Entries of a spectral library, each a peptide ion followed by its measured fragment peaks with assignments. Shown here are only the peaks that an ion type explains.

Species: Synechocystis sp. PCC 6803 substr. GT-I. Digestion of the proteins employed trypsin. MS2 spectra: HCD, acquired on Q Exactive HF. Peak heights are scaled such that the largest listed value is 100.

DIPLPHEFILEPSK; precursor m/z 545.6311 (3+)
120.081	3	imm F
129.102	4	y1-H2O
130.086	4	y1-NH3
147.113	7	y1
183.149	23	internal IP-CO
185.092	2	internal PS
201.124	100	a2
207.124	4	internal PH-CO
211.144	11	internal IP
229.118	12	b2
234.145	4	y2
235.119	17	internal PH
267.109	1	internal HE
313.188	3	y3-H2O
331.198	28	y3
364.161	4	internal PHE
442.229	3	y4-H2O
445.257	3	internal PLPH
460.241	4	y4
469.593	6	y12+++
511.232	3	internal PHEF
550.293	17	y9++
573.324	8	y5
589.814	4	y10-H2O++
598.819	53	y10++
624.313	3	internal PHEFI
655.361	4	y11++
686.409	5	y6
703.888	8	y12++
721.368	4	internal PLPHEF
737.396	3	internal PHEFIL
833.477	9	y7
962.520	13	y8
1099.577	4	y9
1196.632	12	y10
Confidence: 0.99

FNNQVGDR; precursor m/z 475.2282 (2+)
120.081	100	imm F
175.119	10	y1
262.119	15	b2
347.168	46	y3
446.235	15	y4
688.338	25	y6
Confidence: 0.99